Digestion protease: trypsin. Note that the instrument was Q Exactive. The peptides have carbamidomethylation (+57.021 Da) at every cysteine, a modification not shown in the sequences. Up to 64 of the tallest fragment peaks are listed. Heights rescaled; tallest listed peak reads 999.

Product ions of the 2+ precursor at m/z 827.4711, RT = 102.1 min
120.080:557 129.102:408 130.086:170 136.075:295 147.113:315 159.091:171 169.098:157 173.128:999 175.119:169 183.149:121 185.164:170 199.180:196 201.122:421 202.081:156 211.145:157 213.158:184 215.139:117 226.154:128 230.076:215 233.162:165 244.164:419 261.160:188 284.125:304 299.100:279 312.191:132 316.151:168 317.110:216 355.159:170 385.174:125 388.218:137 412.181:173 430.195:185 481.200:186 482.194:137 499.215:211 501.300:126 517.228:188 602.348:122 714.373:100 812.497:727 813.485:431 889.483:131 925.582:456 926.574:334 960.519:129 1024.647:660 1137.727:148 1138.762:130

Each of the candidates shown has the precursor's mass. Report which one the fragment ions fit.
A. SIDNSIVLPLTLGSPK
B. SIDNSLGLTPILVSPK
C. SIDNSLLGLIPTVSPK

SIDNSIVLPLTLGSPK (A). Totals of matched b and y ions: 13 for A, 8 for B and 8 for C.

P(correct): 0.99
Matched peaks:
y(1) 147.113
y(2) 244.164
y(4) 388.218
y(5) 501.300
y(6) 602.348
y(8) 812.497
y(9) 925.582
y(10) 1024.647
y(11) 1137.727
b(2) 201.122
b(3) 316.151
b(4) 430.195
b(5) 517.228
y(1)-H2O 129.102
y(1)-NH3 130.086
y(2)-H2O 226.154
b(4)-H2O 412.181
b(5)-H2O 499.215
a(2) 173.128
int. LP-CO 183.149
int. IV-CO 185.164
int. NS 202.081
int. LP 211.145
int. IV 213.158
int. LT 215.139
int. DN 230.076
int. DNS-H2O 299.100
int. PLT 312.191
int. DNS 317.110